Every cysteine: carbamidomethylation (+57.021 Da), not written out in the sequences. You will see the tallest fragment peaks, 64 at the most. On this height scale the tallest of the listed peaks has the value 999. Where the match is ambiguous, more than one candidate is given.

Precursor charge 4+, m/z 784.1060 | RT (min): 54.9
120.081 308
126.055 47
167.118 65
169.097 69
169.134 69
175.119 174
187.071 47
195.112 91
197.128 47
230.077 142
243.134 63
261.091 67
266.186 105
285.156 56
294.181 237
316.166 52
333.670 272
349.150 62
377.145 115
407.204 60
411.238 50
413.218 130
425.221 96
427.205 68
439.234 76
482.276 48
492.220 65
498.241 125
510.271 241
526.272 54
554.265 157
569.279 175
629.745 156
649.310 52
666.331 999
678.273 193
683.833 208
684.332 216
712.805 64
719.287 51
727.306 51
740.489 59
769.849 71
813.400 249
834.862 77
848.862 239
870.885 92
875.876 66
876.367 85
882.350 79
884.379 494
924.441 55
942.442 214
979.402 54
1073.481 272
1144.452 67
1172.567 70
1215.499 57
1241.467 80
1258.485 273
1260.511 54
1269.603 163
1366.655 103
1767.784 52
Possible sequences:
  [+43.0058]-GEFYSENHHNPPPFAPPVMEFPAAHDR (confidence 99%)
PTMs: carbamylation on the N-terminus
Theoretical neutral mass: 3132.3937 Da
Precursor error: +0.4 ppm
Matched intensity: 82%
Backbone bonds with an ion: 16 of 26
From protein: Bactericidal permeability-increasing protein (BPI, P17213)
Protein positions: 257-283
Protein's organism: Homo sapiens
Observed mass: 3132.395 Da
Fragment annotation: 175.119 [y1], 427.205 [y3], 498.241 [y4], 569.279 [y5], 666.331 [y6], 333.670 [y6++], 813.400 [y7], 407.204 [y7++], 942.442 [y8], 1073.481 [y9], 1269.603 [y11], 1366.655 [y12], 683.833 [y12++], 230.077 [b2], 377.145 [b3], 1144.452 [b9], 1258.485 [b10], 629.745 [b10++], 678.273 [b11++], 848.862 [b14++], 884.379 [b15++], 649.310 [y6-NH3], 1241.467 [b10-NH3], 349.150 [a3], 167.118 [internal PP-CO], 169.097 [internal AP], 169.134 [internal PV-CO], 195.112 [internal PP], 197.128 [internal PV], 261.091 [internal ME], 294.181 [internal PPV], 316.166 [internal PFA], 413.218 [internal PPFA], 425.221 [internal PPVM], 439.234 [internal PPPF], 492.220 [internal PAAHD], 510.271 [internal PPPFA], 554.265 [internal PPVME], 120.081 [F immonium], 684.332 [y12++ isotope]

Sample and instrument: Derived from Homo sapiens. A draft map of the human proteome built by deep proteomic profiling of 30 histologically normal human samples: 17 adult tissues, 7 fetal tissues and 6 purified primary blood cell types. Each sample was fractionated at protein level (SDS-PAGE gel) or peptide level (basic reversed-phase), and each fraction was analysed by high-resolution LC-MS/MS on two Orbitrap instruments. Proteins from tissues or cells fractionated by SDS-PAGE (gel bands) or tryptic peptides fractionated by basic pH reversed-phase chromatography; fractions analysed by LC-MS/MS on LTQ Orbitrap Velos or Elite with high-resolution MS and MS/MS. Experimental condition: clinical group: histologically normal; time: adult; material: monocytes; extract: basic reversed-phase peptide fractionation; method: basic reversed-phase fractionation, LTQ Orbitrap Elite; fraction: 27. The peptides result from digestion with trypsin. Peptides were fragmented with HCD.